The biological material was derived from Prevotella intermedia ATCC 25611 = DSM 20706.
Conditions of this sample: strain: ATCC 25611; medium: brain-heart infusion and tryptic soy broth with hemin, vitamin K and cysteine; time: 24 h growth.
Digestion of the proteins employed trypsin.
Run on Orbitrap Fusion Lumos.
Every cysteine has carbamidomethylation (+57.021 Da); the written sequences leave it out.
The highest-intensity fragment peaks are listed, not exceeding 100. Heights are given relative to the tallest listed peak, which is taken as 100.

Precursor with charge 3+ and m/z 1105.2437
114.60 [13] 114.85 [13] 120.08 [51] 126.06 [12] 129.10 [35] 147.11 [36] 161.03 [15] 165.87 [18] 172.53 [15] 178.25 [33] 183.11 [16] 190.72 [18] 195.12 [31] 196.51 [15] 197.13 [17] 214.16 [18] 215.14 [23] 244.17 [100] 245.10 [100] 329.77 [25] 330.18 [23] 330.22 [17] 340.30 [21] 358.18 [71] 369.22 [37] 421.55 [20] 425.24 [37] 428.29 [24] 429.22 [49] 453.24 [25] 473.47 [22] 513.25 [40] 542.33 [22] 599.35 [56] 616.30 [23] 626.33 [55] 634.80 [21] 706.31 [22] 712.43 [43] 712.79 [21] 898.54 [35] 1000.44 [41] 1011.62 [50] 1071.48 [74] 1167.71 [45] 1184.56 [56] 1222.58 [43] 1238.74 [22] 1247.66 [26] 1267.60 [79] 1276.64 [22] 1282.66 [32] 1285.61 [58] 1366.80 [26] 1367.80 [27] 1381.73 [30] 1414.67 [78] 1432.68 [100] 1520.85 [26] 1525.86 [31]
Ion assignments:
147.11	y1 +K
244.17	y2 +P
428.29	y4 +AL
542.33	y5 +N
599.35	y6 +G
712.43	y7 +I
898.54	y9 +SV
1011.62	y10 +I
1167.71	y12 +GV
1238.74	y13 +A
1366.80	y15 +GA
513.25	b4
626.33	b5 +I
1000.44	b9
1071.48	b10 +A
1184.56	b11 +L
1285.61	b12 +T
1432.68	b13 +F
129.10	y1-H2O
1267.60	b12-H2O
1414.67	b13-H2O
197.13	internal LT-H2O
215.14	internal LT
245.10	internal PM(+15.99)
358.18	internal PM(+15.99)I
429.22	internal PM(+15.99)IA
120.08	immonium F
1367.80	y15 isotope
Shortlist:
* HFEVISGDDALTFPM(+15.99)IASGAAGVISVIGNALPK - 0.99
Monoisotopic mass: 3312.7064 Da
Precursor mass error: +0.9 ppm
Intensity explained: 66%
Cleavages seen: 18 of 32
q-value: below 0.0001
Taxon: Prevotella intermedia
Precursor neutral mass: 3312.709 Da